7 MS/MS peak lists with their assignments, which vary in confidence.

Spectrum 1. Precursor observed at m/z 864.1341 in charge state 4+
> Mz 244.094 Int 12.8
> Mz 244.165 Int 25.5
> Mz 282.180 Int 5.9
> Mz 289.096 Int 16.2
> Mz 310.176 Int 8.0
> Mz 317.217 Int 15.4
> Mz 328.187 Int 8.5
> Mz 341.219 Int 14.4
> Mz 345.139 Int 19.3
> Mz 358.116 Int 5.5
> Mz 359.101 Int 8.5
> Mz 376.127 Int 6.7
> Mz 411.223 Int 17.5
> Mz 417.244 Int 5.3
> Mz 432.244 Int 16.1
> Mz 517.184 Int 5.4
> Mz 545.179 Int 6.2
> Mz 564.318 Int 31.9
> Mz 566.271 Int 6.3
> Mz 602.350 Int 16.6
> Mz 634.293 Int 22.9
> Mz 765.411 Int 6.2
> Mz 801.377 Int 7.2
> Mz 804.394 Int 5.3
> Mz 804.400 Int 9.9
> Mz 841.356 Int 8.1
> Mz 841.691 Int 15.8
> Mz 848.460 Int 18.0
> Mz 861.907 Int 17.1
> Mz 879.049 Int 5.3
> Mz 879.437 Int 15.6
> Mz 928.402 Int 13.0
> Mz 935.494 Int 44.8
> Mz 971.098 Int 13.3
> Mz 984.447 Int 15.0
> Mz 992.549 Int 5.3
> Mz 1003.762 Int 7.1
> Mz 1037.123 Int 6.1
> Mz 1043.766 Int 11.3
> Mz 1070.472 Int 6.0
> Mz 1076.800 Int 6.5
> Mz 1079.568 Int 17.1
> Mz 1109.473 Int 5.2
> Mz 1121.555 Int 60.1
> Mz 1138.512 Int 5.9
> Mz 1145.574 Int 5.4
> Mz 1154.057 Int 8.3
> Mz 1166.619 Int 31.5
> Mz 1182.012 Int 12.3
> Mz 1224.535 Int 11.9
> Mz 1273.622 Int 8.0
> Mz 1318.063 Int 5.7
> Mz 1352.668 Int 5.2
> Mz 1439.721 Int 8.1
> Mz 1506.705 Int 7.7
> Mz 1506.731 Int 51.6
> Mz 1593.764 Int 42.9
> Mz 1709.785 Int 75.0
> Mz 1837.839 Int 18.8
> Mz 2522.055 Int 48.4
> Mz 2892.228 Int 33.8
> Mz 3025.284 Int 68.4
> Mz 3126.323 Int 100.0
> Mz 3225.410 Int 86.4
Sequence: EVVTDQFLC[Carbamidomethyl]SGTQEDESPC[Carbamidomethyl]KGESGGAVFLER with a sodium ion in place of a proton (+21.982 Da); the site is not settled
Confidence: 90%
Species: Homo sapiens
Fragment matches: 244.09 = DQ internal, 310.18 = b3-H2O, 328.19 = b3, 345.14 = TDQ internal, 411.22 = b4-H2O, 417.24 = y3, 564.32 = y4, 801.38 = b7-H2O, 841.36 = y23^3, 841.69 = y23^3 13C, 848.46 = y8, 861.91 = y16^2, 879.05 = y24^3, 935.49 = y9, 1109.47 = y20^2, 1121.56 = y11, 1318.06 = y24^2, 1506.73 = y14, 1593.76 = y15, 1837.84 = y17, 2522.06 = y23, 2892.23 = y26-H2O, 3025.28 = y27, 3126.32 = y28, 3225.41 = y29

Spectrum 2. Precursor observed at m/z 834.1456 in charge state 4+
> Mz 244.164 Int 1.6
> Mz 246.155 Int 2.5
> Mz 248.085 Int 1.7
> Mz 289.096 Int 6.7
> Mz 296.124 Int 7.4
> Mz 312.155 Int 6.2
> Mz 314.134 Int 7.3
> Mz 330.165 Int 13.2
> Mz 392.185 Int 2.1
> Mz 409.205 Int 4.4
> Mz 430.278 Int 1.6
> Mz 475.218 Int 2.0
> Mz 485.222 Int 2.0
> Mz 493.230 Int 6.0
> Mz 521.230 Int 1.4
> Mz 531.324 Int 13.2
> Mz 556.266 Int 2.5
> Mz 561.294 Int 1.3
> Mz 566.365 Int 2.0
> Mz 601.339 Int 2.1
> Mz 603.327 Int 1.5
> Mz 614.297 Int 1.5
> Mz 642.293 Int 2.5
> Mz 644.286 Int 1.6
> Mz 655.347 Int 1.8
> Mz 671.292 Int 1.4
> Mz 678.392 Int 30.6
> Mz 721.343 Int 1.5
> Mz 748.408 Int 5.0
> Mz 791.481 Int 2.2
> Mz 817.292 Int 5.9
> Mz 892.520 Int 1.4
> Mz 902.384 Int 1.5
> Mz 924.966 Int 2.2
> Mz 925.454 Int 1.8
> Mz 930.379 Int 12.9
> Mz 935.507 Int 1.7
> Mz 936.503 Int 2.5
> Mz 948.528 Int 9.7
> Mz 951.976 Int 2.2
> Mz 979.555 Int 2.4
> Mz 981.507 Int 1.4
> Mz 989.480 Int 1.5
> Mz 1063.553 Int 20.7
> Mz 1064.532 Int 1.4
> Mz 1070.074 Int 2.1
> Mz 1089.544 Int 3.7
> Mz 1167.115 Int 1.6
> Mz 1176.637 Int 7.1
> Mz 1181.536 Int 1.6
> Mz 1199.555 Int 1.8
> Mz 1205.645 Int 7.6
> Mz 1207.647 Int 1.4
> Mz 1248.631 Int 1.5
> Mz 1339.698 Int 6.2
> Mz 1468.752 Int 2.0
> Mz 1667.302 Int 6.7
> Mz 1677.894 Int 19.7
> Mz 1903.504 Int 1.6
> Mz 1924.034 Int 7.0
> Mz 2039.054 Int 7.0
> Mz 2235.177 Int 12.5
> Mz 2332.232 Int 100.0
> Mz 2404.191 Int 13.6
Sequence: C[Carbamidomethyl]QPVDC[Carbamidomethyl]GIPESIEN[Deamidated]GKVEDPESTLFGSVIR
Confidence: 80%
Fragment matches: 289.10 = b2, 296.12 = PES-H2O internal, 312.16 = PVD internal, 314.13 = PES internal, 330.17 = ESI internal, 485.22 = b4, 531.32 = y5, 603.33 = y11^2, 642.29 = PVDC[Carbamidomethyl]GI internal, 678.39 = y6, 791.48 = y7, 817.29 = b7, 892.52 = y8, 902.38 = a8, 924.97 = y17^2, 930.38 = b8, 979.56 = y9, 989.48 = y18^2, 1089.54 = y20^2, 1205.65 = y11, 2404.19 = y22

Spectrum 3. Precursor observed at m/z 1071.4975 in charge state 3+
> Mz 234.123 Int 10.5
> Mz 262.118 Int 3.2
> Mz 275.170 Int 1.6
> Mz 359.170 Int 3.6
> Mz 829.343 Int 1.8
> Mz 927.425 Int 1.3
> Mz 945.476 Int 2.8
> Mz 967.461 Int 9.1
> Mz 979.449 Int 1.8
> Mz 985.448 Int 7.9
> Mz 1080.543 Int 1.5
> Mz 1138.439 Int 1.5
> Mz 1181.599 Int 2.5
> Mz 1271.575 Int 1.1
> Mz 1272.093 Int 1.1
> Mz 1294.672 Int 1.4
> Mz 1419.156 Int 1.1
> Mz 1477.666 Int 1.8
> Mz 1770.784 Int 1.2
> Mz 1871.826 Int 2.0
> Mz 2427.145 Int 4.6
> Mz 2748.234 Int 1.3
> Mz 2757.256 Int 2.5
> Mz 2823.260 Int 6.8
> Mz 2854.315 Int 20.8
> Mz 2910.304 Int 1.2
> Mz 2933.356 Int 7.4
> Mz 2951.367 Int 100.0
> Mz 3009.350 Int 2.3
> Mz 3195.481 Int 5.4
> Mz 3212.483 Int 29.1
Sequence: no peptide assigned

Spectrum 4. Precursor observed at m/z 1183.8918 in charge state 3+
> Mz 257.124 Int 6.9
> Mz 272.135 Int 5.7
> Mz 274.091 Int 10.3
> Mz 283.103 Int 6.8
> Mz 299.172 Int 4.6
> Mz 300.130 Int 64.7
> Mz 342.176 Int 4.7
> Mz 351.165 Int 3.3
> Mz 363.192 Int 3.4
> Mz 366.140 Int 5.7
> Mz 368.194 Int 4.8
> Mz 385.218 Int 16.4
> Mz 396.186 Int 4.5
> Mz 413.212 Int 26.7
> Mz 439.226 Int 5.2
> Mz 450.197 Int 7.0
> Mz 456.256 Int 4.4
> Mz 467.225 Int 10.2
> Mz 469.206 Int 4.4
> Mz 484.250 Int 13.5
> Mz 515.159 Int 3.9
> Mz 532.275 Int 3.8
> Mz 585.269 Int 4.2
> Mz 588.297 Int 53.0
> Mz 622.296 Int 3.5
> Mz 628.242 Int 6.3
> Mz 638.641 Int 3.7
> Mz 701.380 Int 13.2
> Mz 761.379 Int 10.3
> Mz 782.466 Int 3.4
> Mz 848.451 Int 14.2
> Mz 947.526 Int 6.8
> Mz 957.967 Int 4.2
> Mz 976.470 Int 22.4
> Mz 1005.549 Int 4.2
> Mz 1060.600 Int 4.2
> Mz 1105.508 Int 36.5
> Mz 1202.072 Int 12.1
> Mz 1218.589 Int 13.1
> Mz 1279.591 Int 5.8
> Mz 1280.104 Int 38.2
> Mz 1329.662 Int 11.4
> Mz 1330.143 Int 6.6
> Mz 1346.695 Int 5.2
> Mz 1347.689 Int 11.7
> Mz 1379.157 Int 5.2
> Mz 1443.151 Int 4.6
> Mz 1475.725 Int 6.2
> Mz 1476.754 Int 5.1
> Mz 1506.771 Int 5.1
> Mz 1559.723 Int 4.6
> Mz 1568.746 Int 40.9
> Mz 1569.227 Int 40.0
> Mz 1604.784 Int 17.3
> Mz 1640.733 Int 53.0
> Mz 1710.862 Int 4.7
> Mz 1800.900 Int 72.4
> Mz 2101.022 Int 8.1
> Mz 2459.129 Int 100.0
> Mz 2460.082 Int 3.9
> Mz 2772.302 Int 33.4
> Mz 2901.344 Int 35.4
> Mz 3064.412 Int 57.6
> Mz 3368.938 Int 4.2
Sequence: ANNIAYEDVVGGEDWNPVEEKIESQTQEEVR with an M+2 precursor
Confidence: 99%
Species: Homo sapiens
Fragment matches: 272.14 = a3, 283.10 = b3-NH3, 299.17 = NIA internal, 300.13 = b3, 342.18 = NNI internal, 385.22 = y3-H2O, 396.19 = b4-NH3, 413.21 = b4, 456.26 = a5, 467.23 = b5-NH3, 484.25 = b5, 532.28 = y4, 761.38 = y6, 957.97 = y16^2, 976.47 = y8, 1105.51 = y9, 1218.59 = y10, 1279.59 = y22^2, 1329.66 = y11-NH3, 1346.70 = y11, 1347.69 = y11 13C, 1475.73 = y12, 1559.72 = y27-NH3^2, 1604.78 = y13, 1800.90 = y15, 2101.02 = y17, 2459.13 = y21, 2772.30 = y24, 2901.34 = y25, 3064.41 = y26

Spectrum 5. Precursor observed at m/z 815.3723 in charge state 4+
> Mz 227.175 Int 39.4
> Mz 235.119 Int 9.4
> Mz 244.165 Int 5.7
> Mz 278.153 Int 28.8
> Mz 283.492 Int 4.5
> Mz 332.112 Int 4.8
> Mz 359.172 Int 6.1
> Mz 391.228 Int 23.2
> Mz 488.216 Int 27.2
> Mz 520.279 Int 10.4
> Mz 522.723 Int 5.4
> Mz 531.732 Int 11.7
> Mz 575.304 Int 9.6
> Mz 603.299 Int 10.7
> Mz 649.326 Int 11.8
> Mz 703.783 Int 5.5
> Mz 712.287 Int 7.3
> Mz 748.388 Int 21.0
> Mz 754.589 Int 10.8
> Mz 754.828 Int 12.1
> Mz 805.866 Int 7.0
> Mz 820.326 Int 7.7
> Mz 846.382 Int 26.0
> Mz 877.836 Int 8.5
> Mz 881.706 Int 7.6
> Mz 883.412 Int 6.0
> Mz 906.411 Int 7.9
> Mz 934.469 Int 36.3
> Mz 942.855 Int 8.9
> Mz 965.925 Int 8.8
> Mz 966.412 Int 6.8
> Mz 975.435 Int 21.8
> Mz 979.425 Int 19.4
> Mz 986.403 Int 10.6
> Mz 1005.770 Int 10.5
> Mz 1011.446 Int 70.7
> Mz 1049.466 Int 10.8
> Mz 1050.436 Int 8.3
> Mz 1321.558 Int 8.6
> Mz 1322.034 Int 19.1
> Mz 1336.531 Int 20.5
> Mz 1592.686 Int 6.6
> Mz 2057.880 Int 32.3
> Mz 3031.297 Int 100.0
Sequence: ILPHRPDNEESC[Carbamidomethyl]NSSEDESKWVEELMK
Confidence: 90%
Species: Homo sapiens
Fragment matches: 227.18 = b2, 278.15 = y2, 332.11 = SED internal, 520.28 = y4, 575.30 = y9^2, 603.30 = PHRPD internal, 649.33 = y5, 748.39 = y6, 934.47 = y7, 1011.45 = y25^3, 1321.56 = y22^2, 2057.88 = y17

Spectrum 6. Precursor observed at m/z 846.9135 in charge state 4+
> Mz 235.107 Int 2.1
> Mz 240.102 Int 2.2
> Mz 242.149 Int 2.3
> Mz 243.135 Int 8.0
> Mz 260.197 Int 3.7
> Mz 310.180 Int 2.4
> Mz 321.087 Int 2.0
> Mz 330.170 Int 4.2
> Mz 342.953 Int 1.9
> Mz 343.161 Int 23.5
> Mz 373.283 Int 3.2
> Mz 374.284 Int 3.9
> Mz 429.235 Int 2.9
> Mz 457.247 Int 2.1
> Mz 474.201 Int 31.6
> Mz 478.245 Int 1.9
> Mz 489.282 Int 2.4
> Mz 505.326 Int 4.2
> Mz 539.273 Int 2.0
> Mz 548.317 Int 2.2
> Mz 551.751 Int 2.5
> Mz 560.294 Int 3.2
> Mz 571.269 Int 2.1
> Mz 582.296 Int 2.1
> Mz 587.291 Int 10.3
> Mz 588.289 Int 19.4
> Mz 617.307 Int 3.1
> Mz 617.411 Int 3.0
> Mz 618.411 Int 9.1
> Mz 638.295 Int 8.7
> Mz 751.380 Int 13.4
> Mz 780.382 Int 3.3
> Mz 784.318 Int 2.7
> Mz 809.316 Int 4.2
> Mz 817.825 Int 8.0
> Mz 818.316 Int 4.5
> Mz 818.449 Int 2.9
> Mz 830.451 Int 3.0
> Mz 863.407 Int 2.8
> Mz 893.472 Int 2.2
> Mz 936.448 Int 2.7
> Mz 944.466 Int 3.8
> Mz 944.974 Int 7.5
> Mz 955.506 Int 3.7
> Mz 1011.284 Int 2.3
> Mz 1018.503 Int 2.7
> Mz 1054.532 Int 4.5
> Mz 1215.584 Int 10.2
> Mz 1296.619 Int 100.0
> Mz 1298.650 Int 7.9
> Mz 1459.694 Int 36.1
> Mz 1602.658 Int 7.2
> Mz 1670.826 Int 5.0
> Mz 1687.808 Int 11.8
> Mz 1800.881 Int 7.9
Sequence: LGAN[Deamidated]GSHIPQTSSVFSIEVYPEDHSELQSVR
Confidence: 75%
Fragment matches: 242.15 = b3, 243.14 = IE internal, 330.17 = SIE internal, 429.24 = SIEV internal, 489.28 = y4, 539.27 = b11^2, 617.31 = b13-H2O^2, 638.30 = b7, 751.38 = b8, 818.45 = y7, 944.47 = y16^2, 944.97 = y16^2 13C, 955.51 = y8, 1215.58 = b23^2, 1296.62 = y11, 1459.69 = y12, 1687.81 = y14, 1800.88 = y15

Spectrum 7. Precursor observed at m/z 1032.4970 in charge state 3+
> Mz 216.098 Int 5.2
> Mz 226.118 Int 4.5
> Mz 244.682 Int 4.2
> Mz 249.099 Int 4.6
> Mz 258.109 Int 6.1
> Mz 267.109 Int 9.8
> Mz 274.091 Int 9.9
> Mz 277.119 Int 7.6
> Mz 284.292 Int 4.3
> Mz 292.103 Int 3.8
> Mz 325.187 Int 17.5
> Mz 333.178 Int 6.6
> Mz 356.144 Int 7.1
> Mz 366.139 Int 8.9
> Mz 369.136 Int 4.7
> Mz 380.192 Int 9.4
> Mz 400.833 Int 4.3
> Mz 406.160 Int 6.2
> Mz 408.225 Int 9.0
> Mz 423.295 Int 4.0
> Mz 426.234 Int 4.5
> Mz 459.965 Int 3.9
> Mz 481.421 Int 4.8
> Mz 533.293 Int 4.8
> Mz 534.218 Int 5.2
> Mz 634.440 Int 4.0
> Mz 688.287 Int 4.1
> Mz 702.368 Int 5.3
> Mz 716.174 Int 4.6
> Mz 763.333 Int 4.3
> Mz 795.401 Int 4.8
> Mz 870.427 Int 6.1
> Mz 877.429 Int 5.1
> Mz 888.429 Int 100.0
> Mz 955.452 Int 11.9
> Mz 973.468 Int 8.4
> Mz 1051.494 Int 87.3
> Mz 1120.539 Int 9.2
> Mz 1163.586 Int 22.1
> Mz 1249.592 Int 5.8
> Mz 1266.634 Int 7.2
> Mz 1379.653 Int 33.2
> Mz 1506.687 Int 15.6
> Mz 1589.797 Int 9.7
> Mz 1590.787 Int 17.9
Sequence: EEDKGFGPIFEEQPINTIYPEESLEGK
Confidence: 90%
Species: Homo sapiens
Fragment matches: 216.10 = NT internal, 226.12 = QP internal, 258.11 = EQ internal, 277.12 = FE internal, 325.19 = PIN internal, 333.18 = y3, 356.14 = PEE internal, 406.16 = FEE internal, 426.23 = PINT internal, 533.29 = y5, 534.22 = FEEQ internal, 688.29 = b6-H2O, 763.33 = b7, 795.40 = y14^2, 870.43 = y8-H2O, 888.43 = y8, 955.45 = b9-H2O, 973.47 = b9, 1051.49 = y9, 1120.54 = b10, 1249.59 = b11, 1379.65 = y12, 1506.69 = b13, 1589.80 = y14

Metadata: Sample origin: Homo sapiens. Protein cleavage by trypsin. Spectra were acquired on Q Exactive. These are deconvoluted peaks, so an ion of higher charge, the precursor included, can appear at its 1+ m/z.